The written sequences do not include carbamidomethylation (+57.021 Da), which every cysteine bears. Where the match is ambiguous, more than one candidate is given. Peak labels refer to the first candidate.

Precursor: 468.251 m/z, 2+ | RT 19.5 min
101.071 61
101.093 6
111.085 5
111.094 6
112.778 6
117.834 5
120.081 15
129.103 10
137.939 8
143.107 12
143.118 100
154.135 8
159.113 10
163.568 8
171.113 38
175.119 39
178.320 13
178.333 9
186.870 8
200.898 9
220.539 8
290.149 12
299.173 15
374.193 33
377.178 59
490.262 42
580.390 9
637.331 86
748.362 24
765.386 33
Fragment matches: 175.12 -> y1 +R; 290.15 -> y2 +D; 377.18 -> y3 +S; 490.26 -> y4 +I; 637.33 -> y5 +F; 765.39 -> y6 +Q; 171.11 -> b2 +GL; 299.17 -> b3 +Q; 748.36 -> y6-17; 374.19 -> y6-18^2; 143.12 -> a2; 101.07 -> imm(Q); 120.08 -> imm(F)
Proposed sequence: GLQFISDR (confidence 99%)
Molecular formula: C41H66N12O13
Theoretical neutral mass: 934.4872 Da
Neutral mass: 934.487 Da

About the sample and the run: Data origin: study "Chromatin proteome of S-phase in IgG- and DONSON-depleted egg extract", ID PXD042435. The biological source of the sample is Xenopus laevis. Experimental condition: material: egg extract replicating chromatin; fraction: band 04. enzyme=trypsin. MS instrument: Orbitrap Fusion Lumos.